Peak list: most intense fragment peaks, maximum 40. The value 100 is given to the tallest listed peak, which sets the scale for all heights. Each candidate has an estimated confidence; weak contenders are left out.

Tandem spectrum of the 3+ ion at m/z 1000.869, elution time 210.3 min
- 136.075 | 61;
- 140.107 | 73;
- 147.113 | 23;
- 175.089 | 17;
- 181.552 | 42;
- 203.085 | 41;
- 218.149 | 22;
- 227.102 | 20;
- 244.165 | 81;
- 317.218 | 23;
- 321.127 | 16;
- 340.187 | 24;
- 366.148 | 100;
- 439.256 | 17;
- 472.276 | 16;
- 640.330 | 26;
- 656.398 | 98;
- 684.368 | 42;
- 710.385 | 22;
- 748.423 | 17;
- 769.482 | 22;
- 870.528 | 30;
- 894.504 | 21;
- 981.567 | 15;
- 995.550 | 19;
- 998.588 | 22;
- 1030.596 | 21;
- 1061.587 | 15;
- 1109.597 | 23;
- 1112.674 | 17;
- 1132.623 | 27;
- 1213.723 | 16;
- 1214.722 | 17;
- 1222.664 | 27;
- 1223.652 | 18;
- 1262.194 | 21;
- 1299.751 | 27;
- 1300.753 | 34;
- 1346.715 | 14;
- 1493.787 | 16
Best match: AMYLPDTLSPADQLK[Carbamidomethyl]STLQTLPEIVAK
Match confidence: long shot
Peak identities:
147.113: y1 +K
218.149: y2 +A
317.218: y3 +V
656.398: y6 +PEI
769.482: y7 +L
870.528: y8 +T
998.588: y9 +Q
1299.751: y12 +STL
203.085: b2 +AM
366.148: b3 +Y
981.567: y9-NH3
175.089: a2
227.102: int. PE
340.187: int. LPE
439.256: int. PEIV
710.385: int. PADQLK[Carbamidomethyl]
136.075: imm Y
1300.753: y12 13C

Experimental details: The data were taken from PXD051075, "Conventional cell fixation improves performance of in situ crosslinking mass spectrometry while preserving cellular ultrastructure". Species in the dataset: Escherichia coli and Homo sapiens. Sample conditions: strain: A549; material: cells; treatment: no fixation; dose: 1 mM labeling reagent; time: 30 min labeling; medium: Ham's F-12K with 10% FBS. Peptides were produced with trypsin as the protease. The peptide ions were fragmented by HCD; the mass spectrometer was Orbitrap Eclipse.